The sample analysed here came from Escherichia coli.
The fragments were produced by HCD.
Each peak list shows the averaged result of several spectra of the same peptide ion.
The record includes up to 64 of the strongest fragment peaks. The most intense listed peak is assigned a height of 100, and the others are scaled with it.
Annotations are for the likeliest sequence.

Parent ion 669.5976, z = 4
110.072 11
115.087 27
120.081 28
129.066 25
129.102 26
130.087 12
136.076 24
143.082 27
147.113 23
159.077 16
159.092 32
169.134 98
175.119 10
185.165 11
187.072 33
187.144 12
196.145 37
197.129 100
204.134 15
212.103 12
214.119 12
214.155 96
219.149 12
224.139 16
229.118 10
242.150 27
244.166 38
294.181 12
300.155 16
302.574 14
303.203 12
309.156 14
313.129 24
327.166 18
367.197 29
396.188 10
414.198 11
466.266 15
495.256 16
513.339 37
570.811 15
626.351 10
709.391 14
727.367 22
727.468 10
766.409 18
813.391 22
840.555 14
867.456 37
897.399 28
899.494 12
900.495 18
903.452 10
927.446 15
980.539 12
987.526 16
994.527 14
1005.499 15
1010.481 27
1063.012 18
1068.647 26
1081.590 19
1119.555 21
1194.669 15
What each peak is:
  147.11 y1 +K
  303.20 y3 +GV
  513.34 y5 +PL
  727.47 y7 +TL
  840.56 y8 +L
  1068.65 y10 +PM
  903.45 y16²⁺
  1005.50 y18²⁺ +GF
  1063.01 y19²⁺ +D
  1119.56 y20²⁺ +L
  242.15 b2 +QI
  129.10 y1-H2O
  130.09 y1-NH3
  224.14 b2-H2O
  214.16 a2
  110.07 immonium H
  120.08 immonium F
Best candidate: QIPVLDGFDC(+57.02)SHTHPMLTLPLGVK 90%
Calculated mass: 2674.3611 Da | Share of listed intensity explained: 28% | Residues whose order the peaks leave open: Q1-I2, P3-V4, G7-F8, D9-H14, P15-M16, T18-L19, P20-L21, G22-V23